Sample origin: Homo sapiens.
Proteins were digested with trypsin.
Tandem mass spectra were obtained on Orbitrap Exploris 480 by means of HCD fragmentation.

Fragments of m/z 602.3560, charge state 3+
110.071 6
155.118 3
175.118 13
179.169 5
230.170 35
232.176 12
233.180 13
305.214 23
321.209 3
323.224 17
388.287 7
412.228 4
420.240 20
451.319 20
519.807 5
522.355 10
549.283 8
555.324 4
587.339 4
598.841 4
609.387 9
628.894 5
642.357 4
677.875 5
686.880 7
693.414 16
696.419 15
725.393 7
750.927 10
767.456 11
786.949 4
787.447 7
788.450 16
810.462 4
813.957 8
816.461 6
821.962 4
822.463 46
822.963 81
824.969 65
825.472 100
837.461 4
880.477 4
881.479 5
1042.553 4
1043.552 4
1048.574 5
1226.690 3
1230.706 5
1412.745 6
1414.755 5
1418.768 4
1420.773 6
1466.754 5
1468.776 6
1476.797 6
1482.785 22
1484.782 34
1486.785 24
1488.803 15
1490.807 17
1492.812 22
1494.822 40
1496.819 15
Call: [TMTpro]-DEGK[TMTpro]ASSAK[TMTpro]
Match confidence: very strong
Mods: a TMTpro tag on the N-terminus, a TMTpro tag on K4 and a TMTpro tag on K9; Theoretical neutral mass: 1804.0512 Da; Organism: Homo sapiens; Neutral mass: 1804.046 Da; Residues the ladder does not order: G3-K4
Fragment assignments: 305.21 whole tag | 420.24 b1 | 451.32 y1 | 519.81 b4^2+ | 522.36 y2 | 549.28 b2 | 555.32 b5^2+ | 598.84 b6^2+ | 609.39 y3 | 628.89 y7^2+ | 642.36 b7^2+ | 677.88 b8^2+ | 693.41 y8^2+ | 696.42 y4 | 767.46 y5